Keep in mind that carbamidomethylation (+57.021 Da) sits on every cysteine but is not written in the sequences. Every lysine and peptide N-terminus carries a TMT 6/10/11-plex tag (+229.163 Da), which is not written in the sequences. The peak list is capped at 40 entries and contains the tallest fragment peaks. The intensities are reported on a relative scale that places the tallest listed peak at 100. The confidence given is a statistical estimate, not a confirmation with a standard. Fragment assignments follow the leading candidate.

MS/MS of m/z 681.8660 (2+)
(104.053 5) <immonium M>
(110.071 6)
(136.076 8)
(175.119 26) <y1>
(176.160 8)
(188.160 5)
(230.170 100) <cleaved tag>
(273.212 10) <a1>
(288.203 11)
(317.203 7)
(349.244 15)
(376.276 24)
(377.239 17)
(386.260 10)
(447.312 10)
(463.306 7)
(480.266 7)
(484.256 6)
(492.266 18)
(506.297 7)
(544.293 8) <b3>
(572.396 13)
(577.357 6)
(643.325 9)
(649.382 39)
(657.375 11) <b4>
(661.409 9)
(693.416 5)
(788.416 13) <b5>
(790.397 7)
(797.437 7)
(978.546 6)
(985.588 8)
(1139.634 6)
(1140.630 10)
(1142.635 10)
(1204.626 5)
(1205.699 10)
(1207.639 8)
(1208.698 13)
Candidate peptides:
- AENIMASLER (fairly confident, 90%)
Elemental formula: C54[13C]4H100N15[15N]O19S
Calculated monoisotopic mass: 1361.7176 Da
Intensity explained: 34%
Neutral mass: 1361.717 Da
Order taken from the database: A1-N3, A6-E9

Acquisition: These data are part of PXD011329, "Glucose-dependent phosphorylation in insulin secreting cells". The origin of the sample is Rattus norvegicus. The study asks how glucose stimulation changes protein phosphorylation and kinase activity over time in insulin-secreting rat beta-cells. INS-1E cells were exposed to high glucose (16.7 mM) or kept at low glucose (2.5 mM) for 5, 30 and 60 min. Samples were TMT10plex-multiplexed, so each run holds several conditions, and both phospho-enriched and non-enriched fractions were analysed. Sample details: strain: INS-1E; material: cell lysate; medium: Krebs-Ringer bicarbonate HEPES buffer; multiplexed conditions: high glucose 16.7 mM and low glucose 2.5 mM at 5, 30 and 60 min. Proteins were cut into peptides with trypsin. Measured on LTQ Orbitrap Elite.